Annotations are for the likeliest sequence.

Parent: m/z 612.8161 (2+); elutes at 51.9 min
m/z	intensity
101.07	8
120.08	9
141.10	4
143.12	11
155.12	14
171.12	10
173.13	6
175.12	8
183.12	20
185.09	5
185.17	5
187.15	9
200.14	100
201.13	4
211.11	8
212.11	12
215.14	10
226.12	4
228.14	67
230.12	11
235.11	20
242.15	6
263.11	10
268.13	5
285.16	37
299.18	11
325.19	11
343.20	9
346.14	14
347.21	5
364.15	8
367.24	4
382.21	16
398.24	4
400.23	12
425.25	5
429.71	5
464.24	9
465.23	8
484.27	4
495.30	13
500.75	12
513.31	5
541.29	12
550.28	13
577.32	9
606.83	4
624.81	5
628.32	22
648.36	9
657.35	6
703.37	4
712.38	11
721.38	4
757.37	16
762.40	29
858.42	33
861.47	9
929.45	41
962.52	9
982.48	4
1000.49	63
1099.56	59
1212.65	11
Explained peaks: y(7) = 762.40, a(2) = 235.11, b(3)-H2O = 346.14, b(2) = 263.11, y(4) = 464.24, y(8) = 861.47, Imm-F = 120.08, y(6) = 648.36, y(5) = 577.32, y(9) = 962.52, y(1) = 175.12, b(3) = 364.15
Best hit: DFTVNALAMSR
ID confidence: high
Mods: none | Monoisotopic mass: 1223.5969 Da | Bond coverage: 7 of 10 | Source protein: CCA-adding enzyme (cca, A0AAW9JY30) | Residues: 114-124 | Protein's organism: Carnobacterium maltaromaticum | Measured neutral mass: 1223.618 Da | Order not fixed by the main ion series: D1-F2, A8-S10
Looks chimeric with: NLGIQTIVAATESGHTAR (3+), giving b(2) = 228.14, b(3) = 285.16, y(3) = 347.21, b(4) = 398.24, y(4) = 484.27, y(5) = 541.29, y(6) = 628.32, y(7) = 757.37, y(8) = 858.42, y(9) = 929.45, y(10) = 1000.49, y(11) = 1099.56, y(12) = 1212.65

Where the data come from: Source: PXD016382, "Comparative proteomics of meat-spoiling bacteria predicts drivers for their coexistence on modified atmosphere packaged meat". Experimental condition: material: bacterial cells; medium: meat simulation medium; time: exponential growth phase. Proteins were cut into peptides with trypsin. The peptide ions were fragmented by HCD; the mass spectrometer was Q Exactive HF-X.